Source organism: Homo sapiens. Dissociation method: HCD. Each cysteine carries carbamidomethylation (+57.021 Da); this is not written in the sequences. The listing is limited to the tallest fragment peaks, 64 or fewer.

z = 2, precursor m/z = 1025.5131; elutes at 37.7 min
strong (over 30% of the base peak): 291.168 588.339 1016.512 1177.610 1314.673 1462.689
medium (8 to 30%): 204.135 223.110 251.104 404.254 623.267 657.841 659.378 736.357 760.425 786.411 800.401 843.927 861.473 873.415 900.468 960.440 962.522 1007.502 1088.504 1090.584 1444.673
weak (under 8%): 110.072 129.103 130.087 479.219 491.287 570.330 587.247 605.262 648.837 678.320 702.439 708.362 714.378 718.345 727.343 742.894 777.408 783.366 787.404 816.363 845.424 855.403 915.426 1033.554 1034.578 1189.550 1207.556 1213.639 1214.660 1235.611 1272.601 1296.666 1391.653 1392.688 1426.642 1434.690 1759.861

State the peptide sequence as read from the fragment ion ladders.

The neutral mass calculated from the precursor m/z 1025.5131 and charge 2+ is 2049.012 Da.

y series from the C-terminal end, starting value H2O + H+ (19.018):
y2 204.135: +185.117 = possibly G + K (order not shown)
y3 291.168: +87.033 = S
y4 404.254: +113.086 = L/I
y5 491.287: +87.033 = S
y6 588.339: +97.052 = P
y7 659.378: +71.039 = A
y8 760.425: +101.047 = T
y9 861.473: +101.048 = T
y10 962.522: +101.049 = T
y11 1033.554: +71.032 = A
y12 1090.584: +57.030 = G
y13 1177.610: +87.026 = S
y14 1314.673: +137.063 = H
Mass difference, last y ion to MH+: 735.35 = a gap (residues unknown)

b-ion series, N-terminus onward, starting at 1.007 (a proton):
b2 251.104: +250.097 = possibly S + Y (order not shown)
b4 479.219: +228.115 = possibly D + L/I, or E + V (order not shown)
b6 623.267: +144.048 = possibly G + S (order not shown)
b7 736.357: +113.090 = L/I
b8 873.415: +137.058 = H
b9 960.440: +87.025 = S
b? 1088.504: +128.064 = possibly Q, or A + G (order not shown)
b? 1189.550: +101.046 = T
b? 1391.653: +202.103 = possibly T + T
b? 1462.689: +71.036 = A
b? 1759.861: +297.172 = a gap (residues unknown)
Gap from the last b ion to MH+ - H2O: 272.15 = a gap (residues unknown)

Reading, N- to C-terminus: <gap 250.097><gap 228.115><gap 144.048>LHSGATTTAPSLS<gap 185.117> (unresolved stretches are given as masses). Each L may be isoleucine.

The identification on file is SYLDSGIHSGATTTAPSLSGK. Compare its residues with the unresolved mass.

250.097: SY, 250.095 by calculation
228.115: LD, 228.111 by calculation
144.048: SG, 144.053 by calculation
185.117: GK, 185.116 by calculation
The whole peptide comes to 2049.001 Da, against 2049.012 measured.

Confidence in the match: firm
Ion assignments: 204.135 y2+; 291.168 y3+; 404.254 y4+; 491.287 y5+; 588.339 y6+; 659.378 y7+; 760.425 y8+; 861.473 y9+; 962.522 y10+; 1033.554 y11+; 1090.584 y12+; 1177.610 y13+; 1314.673 y14+; 657.841 y14++; 714.378 y15++; 742.894 y16++; 786.411 y17++; 843.927 y18++; 900.468 y19++; 251.104 b2+; 479.219 b4+; 623.267 b6+; 736.357 b7+; 873.415 b8+; 960.440 b9+; 1088.504 b11+; 1189.550 b12+; 1391.653 b14+; 1462.689 b15+; 1759.861 b18+; 129.103 y1-H2O+; 130.087 y1-NH3+; 570.330 y6-H2O+; 1296.666 y14-H2O+; 648.837 y14-H2O++; 777.408 y17-H2O++; 605.262 b6-H2O+; 718.345 b7-H2O+; 855.403 b8-H2O+; 1272.601 b13-H2O+; 1444.673 b15-H2O+; 223.110 a2+; 708.362 a7+; 845.424 a8+; 1434.690 a15+; 1016.512 parent-H2O++; 110.072 Imm-H